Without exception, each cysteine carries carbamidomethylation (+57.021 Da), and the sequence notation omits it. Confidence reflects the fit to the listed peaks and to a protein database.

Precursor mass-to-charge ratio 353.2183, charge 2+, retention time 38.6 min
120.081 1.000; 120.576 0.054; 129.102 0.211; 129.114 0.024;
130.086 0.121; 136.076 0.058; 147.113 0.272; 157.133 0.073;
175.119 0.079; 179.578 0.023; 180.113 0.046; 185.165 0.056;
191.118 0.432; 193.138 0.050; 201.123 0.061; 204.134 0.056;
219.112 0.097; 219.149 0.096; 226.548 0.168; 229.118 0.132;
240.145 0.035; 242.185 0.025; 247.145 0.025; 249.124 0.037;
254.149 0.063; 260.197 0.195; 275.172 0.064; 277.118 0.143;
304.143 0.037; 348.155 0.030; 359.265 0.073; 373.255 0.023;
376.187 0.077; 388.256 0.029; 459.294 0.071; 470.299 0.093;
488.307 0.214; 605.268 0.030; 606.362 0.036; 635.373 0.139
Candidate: VFALAGK (near certain, 99%)
Mods: none | Chemical formula: C34H56N8O8 | Monoisotopic mass: 704.4221 Da | Error: -0.1 ppm | Intensity explained: 44% | Source protein: NADH:ubiquinone oxidoreductase, NADH-binding (51 kD) subunit (Ferpe_1118, H9UCH6) | Residues: 355-361 | Measured neutral mass: 704.422 Da | Order not shown by the fragments: none
Explained peaks: 120.081 (immonium F), 129.102 (y1-H2O), 130.086 (y1-NH3), 147.113 (y1), 204.134 (y2), 219.149 (a2), 247.145 (b2), 275.172 (y3), 388.256 (y4), 459.294 (y5), 606.362 (y6)

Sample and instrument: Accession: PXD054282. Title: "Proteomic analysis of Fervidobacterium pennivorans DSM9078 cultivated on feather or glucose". The sample comes from Fervidobacterium pennivorans DSM 9078. Experimental condition: strain: DSM 9078; genome: CP003260. Proteolytic enzyme: trypsin. Source instrument: Orbitrap Exploris 480.